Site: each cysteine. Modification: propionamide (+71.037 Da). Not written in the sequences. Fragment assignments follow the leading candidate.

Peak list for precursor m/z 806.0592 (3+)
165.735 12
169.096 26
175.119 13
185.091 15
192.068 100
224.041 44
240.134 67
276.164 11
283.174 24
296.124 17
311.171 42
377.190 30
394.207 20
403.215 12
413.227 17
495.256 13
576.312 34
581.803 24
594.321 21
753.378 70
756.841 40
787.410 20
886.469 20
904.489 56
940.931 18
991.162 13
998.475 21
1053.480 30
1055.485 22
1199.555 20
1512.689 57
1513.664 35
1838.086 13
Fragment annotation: 169.096 -> b2; 175.119 -> y1; 185.091 -> PS internal; 240.134 -> b3; 276.164 -> y2; 283.174 -> a4; 311.171 -> b4; 377.190 -> y6²⁺; 394.207 -> PAGPA internal; 413.227 -> y3; 495.256 -> PAGPAT internal; 753.378 -> y6; 756.841 -> y15²⁺; 787.410 -> b10-H2O; 886.469 -> b11-H2O; 904.489 -> b11; 940.931 -> y19²⁺; 998.475 -> y9; 1055.485 -> y10; 1199.555 -> y12; 1512.689 -> y15
Peptide: APAAPAGPATVPSEGSGGSTPGWHTR, strong, 90%
Molecular formula: C104H158N32O35 | Theoretical neutral mass: 2415.1567 Da | Intensity explained: 64% | Bonds covered: 12 of 25 | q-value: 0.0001 | Organism: Mus musculus | Precursor neutral mass: 2415.156 Da

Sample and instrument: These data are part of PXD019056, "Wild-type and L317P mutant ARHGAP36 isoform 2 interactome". The biological source of the sample is Mus musculus. Sample conditions: strain: NIH-3T3; material: fibroblast cells; treatment: retroviral transduction of ARHGAP36-LAP; time: 24 hours after transduction; medium: DMEM with 10% calf serum; extract: LAP tandem affinity purification (anti-GFP and S-protein beads), on-bead digest. Digest: trypsin.